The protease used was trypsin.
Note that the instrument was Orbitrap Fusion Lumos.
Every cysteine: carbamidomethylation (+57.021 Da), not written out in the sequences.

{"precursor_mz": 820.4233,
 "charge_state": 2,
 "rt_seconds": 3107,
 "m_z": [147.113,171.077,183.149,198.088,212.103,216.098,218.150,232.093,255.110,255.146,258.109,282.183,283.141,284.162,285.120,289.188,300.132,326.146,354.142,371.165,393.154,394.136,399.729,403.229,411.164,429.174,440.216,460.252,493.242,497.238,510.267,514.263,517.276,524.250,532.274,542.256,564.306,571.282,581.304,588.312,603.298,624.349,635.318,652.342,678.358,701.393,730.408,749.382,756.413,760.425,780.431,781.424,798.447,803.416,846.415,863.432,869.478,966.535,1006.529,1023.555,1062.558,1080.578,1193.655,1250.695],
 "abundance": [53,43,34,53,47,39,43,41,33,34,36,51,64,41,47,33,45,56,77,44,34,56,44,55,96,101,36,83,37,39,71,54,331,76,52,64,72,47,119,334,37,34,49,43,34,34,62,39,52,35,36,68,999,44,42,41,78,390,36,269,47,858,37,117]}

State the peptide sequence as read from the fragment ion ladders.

The precursor appears at m/z 820.4233 with charge 2+; its neutral mass is 1638.832 Da.

y series, C-terminal residue first, counted from water plus a proton (19.018):
y1 147.113: +128.095 = K
y2 218.150: +71.037 = A
y3 289.188: +71.038 = A
y4 403.229: +114.041 = N
y5 460.252: +57.023 = G
y6 517.276: +57.024 = G
y7 588.312: +71.036 = A
y8 701.393: +113.081 = L/I
y9 798.447: +97.054 = P
y10 869.478: +71.031 = A
y11 966.535: +97.057 = P
y12 1023.555: +57.020 = G
y13 1080.578: +57.023 = G
y14 1193.655: +113.077 = L/I
y15 1250.695: +57.040 = G
What remains between the final y ion and the whole peptide (MH+)? 389.14 = unidentified residues

Together the steps give <gap 389.14>GLGGPAPLAGGNAAK, with each open stretch written as its mass. L is written for L/I.

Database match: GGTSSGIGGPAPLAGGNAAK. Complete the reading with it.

GGTSS accounts for the 389.14 gap (calc. 389.155).
Whole peptide: calculated 1638.833 Da, measured 1638.832.

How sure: 0.99
Peaks accounted for: y1 147.113; b3-H2O 198.088; internal GGP 212.103; b3 216.098; y2 218.150; internal SSG 232.093; internal APL 282.183; internal GGPA 283.141; b4-H2O 285.120; y3 289.188; internal AGGN 300.132; y4 403.229; b6-H2O 429.174; y5 460.252; internal PLAGGN 510.267; y6 517.276; y13-NH3^2 532.274; b7-H2O 542.256; y7-NH3 571.282; y7 588.312; y8 701.393; y9-NH3 781.424; y9 798.447; y10 869.478; y11 966.535; y12-NH3 1006.529; y12 1023.555; y13 1080.578; y14 1193.655; y15 1250.695